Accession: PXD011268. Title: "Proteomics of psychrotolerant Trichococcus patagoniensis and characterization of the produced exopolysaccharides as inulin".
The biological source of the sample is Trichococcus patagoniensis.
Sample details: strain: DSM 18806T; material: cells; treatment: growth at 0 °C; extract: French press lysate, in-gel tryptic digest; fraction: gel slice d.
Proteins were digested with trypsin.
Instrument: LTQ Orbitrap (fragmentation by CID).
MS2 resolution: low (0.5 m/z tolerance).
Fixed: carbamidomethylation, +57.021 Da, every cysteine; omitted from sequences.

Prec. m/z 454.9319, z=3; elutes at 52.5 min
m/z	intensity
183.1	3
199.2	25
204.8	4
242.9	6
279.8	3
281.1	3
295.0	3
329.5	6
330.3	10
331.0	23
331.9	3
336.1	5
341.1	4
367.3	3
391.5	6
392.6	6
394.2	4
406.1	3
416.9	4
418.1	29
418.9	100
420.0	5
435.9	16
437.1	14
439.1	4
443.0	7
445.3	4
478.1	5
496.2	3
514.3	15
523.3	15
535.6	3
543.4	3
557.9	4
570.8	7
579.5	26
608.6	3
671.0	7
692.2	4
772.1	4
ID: GFIPGAGALTAFLK
Confidence: highly likely, 90%
Other possibilities: none
Mass error: +2.3 ppm
Protein match: 4-nitrophenyl phosphatase (C8U37_112111, A0A2T5IJ70)
Position in protein: 143-156
Species: Trichococcus patagoniensis
Neutral mass: 1361.774 Da
Residues whose order the peaks leave open: G1-F2, P4-A8, L9-T10, A11-K14
Fragment matches: 204.8 b2; 336.1 b8^2; 478.1 y4; 514.3 y11-18^2; 523.3 y11^2; 579.5 y12^2; 671.0 b8; 692.2 y6